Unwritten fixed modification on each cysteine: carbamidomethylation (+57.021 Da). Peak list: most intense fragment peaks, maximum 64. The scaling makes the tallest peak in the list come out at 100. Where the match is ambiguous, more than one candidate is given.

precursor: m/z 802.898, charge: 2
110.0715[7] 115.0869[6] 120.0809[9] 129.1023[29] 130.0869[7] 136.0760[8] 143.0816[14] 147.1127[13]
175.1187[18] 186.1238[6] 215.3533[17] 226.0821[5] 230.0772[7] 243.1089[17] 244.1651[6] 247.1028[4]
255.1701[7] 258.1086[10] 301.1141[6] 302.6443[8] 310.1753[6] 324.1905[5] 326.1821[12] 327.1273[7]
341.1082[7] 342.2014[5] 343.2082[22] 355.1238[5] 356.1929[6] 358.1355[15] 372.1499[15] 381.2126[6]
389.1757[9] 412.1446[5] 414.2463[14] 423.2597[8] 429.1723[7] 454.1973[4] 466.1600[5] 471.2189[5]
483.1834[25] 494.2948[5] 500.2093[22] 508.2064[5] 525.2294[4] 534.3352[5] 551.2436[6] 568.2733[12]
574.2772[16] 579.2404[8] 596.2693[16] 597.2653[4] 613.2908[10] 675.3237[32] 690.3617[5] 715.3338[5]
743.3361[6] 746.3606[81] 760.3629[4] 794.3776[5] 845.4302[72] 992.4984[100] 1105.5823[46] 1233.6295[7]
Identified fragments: {"115.0869": "a2", "120.0809": "imm. F", "143.0816": "b2", "175.1187": "y1", "230.0772": "internal DN", "243.1089": "internal NQ", "258.1086": "b3", "301.1141": "internal ADN", "326.1821": "y3-17", "343.2082": "y3", "355.1238": "b4-17", "356.1929": "internal NQL", "358.1355": "internal DNQ", "372.1499": "b4", "414.2463": "y4", "429.1723": "internal ADNQ", "471.2189": "internal DNQL", "483.1834": "b5-17", "500.2093": "b5", "574.2772": "y5", "596.2693": "b6-17", "613.2908": "b6", "675.3237": "y6", "743.3361": "b7-17", "746.3606": "y7", "760.3629": "b7", "794.3776": "prec-17^2+", "845.4302": "y8", "992.4984": "y9", "1105.5823": "y10", "1233.6295": "y11"}
Likeliest peptide: AADNQLFVATCAPAR [99%]
PTMs: only the fixed ones
Monoisotopic mass: 1603.7777 Da
Explained intensity: 72%
Cleavages seen: 12 of 14
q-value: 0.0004
Residues the ladder does not order: P13-A14

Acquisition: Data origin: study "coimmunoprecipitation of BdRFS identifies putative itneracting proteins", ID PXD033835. Species sampled: Brachypodium distachyon. Conditions of this sample: material: leaf; health: healthy; extract: co-immunoprecipitation eluate, in-gel trypsin digest. For digestion, trypsin was used. MS/MS on Q Exactive HF, fragmentation by HCD.